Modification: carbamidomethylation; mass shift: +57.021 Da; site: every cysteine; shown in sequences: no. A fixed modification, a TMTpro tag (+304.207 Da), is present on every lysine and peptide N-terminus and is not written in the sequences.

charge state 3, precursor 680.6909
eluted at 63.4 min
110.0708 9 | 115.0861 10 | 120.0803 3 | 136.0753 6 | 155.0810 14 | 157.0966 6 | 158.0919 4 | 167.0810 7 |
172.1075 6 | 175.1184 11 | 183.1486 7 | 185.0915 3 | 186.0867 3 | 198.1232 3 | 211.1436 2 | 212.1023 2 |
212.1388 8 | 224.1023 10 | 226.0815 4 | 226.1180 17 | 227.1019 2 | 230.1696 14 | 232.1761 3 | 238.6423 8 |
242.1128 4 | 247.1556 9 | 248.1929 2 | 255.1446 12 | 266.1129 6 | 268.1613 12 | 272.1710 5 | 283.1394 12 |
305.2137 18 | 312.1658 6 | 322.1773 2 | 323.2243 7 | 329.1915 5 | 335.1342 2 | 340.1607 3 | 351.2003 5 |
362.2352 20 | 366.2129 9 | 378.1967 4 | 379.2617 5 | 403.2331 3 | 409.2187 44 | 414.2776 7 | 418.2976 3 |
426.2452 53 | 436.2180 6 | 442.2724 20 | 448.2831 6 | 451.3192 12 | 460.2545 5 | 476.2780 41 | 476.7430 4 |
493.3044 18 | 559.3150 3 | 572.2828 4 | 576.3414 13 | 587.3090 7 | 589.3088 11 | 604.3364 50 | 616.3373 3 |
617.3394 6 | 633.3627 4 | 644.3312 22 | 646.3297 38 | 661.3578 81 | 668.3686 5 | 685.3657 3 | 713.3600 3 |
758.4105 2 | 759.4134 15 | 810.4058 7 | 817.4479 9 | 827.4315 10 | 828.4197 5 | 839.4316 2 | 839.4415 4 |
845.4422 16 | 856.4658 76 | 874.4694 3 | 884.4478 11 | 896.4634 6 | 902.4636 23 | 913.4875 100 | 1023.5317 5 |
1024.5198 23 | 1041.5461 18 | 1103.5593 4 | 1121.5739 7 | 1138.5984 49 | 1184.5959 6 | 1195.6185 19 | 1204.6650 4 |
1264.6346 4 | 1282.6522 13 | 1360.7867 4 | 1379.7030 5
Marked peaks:
175.1184,y1 +R
272.1710,y2 +P
329.1915,y3 +G
426.2452,y4 +P
589.3088,y5 +Y
646.3297,y6 +G
759.4134,y7 +L
856.4658,y8 +P
913.4875,y9 +G
1041.5461,y10 +Q
1138.5984,y11 +P
1195.6185,y12 +G
1282.6522,y13 +S
1379.7030,y14 +P
362.2352,b1 +G
476.2780,b2 +N
604.3364,b3 +Q
661.3578,b4 +G
758.4105,b5 +P
845.4422,b6 +S
902.4636,b7 +G
1184.5959,b10 +PQG
158.0919,y1-NH3
255.1446,y2-NH3
312.1658,y3-NH3
409.2187,y4-NH3
572.2828,y5-NH3
839.4415,y8-NH3
896.4634,y9-NH3
1024.5198,y10-NH3
1121.5739,y11-NH3
587.3090,b3-NH3
644.3312,b4-NH3
827.4315,b6-H2O
828.4197,b6-NH3
884.4478,b7-H2O
448.2831,a2
576.3414,a3
633.3627,a4
817.4479,a6
874.4694,a7
155.0810,internal GP
157.0966,internal PS-CO
167.0810,internal PS-H2O
183.1486,internal PL-CO
185.0915,internal PS
186.0867,internal QG
198.1232,internal PQ-CO
211.1436,internal PL
224.1023,internal GPS-H2O
226.1180,internal PQ
242.1128,internal GPS
283.1394,internal QGP
340.1607,internal GPQG
136.0753,imm Y
305.2137,intact tag
Top hit: GNQGPSGPQGPLGYPGPR, probability 99%
Modified residues: only the fixed ones
Formula: C83[13C]7H139N25[15N]2O27
Theoretical neutral mass: 2039.0509 Da
Precursor mass error: -0.0 ppm
Cleavages seen: 17 of 17
Precursor neutral mass: 2039.051 Da

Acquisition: The material is from Mus musculus. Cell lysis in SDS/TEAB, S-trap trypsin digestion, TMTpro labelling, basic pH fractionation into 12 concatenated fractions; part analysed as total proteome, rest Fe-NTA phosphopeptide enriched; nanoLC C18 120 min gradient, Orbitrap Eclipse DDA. Sample details: material: chondrocytes; extract: total protein (unenriched); fraction: 01. For digestion, trypsin was used.